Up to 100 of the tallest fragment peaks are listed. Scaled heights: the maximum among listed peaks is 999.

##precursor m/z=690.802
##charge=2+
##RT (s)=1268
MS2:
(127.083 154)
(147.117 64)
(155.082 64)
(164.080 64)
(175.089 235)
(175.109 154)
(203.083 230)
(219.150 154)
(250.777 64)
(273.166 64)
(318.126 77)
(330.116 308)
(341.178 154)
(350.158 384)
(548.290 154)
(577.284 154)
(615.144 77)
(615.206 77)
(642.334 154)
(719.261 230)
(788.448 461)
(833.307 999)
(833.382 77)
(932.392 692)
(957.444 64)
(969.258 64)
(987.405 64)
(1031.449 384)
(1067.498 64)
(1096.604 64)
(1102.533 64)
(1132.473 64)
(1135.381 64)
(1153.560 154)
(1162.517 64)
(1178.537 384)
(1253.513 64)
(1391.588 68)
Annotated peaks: y5 = 719.261, y6 = 833.307, y7 = 932.392, y8 = 1031.449, y9 = 1178.537, b2 = 203.083, b3 = 350.158, b5 = 548.290, y2-NH3 = 318.126, y4-NH3 = 615.206, a2 = 175.089
Ranked matches:
1. AMFVVNSC(cam)HC(cam)R (99%)
Chemical formula: C56H89N19O16S3 | Theoretical neutral mass: 1379.5897 Da | Explained intensity: 56% | Protein: Uncharacterized protein LOC101498147 (LOC101498147, A0A1S2Z2X7) | Organism: Cicer arietinum | Precursor neutral mass: 1379.589 Da

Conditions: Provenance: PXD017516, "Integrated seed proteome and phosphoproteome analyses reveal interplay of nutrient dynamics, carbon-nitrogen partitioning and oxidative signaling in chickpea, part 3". Sample organism: Cicer arietinum. Phosphoproteome study of chickpea seeds across three sequential developmental phases (nutrient synthesis, accumulation and utilization), spanning the photoheterotrophic developing seed to mature and germinating seeds. TiO2-enriched phosphopeptides from each phase were analysed in triplicate. Digestion enzyme: trypsin. Data were collected on TripleTOF 6600.